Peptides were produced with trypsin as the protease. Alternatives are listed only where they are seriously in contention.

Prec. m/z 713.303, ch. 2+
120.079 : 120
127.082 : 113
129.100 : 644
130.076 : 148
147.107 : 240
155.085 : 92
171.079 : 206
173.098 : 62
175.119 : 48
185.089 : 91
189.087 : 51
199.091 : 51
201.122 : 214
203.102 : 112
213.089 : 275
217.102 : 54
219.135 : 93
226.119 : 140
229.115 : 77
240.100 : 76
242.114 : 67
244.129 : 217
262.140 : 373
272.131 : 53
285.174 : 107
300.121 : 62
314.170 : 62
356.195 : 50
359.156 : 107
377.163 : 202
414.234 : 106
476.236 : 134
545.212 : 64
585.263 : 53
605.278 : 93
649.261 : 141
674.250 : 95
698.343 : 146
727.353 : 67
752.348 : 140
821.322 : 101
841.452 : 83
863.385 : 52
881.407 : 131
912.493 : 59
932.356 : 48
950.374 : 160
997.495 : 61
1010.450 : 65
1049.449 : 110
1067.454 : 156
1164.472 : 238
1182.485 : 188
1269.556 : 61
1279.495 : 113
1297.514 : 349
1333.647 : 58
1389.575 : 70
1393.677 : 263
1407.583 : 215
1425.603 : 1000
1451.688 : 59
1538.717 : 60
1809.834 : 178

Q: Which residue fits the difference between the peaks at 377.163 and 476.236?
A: The two peaks differ by 99.073; this matches valine (V), residue mass 99.068.

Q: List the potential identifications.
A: KDDGEEFEVDDK
Confidence: confident, 99%
Competing matches: none in contention

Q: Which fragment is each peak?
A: 1425.603 precursor | 262.140 y2 | 1297.514 y11 | 1164.472 b10 | 244.129 b2 | 377.163 y3 | 1182.485 y10 | 950.374 b8 | 1067.454 y9 | 649.261 y11 2+ | 752.348 y6 | 226.119 b2-H2O | 476.236 y4 | 120.079 imm. F | 1279.495 b11 | 1049.449 b9 | 359.156 b3 | 821.322 b7 | 605.278 y5 | 1010.450 y8 | 545.212 b5 | 863.385 y7-H2O | 932.356 b8-H2O

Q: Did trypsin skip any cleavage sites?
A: Yes, 1; the enzyme did not cut after K1.

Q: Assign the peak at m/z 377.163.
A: The signal at m/z 377.163 corresponds to y3, namely the last 3 residues (DDK), charge 1+.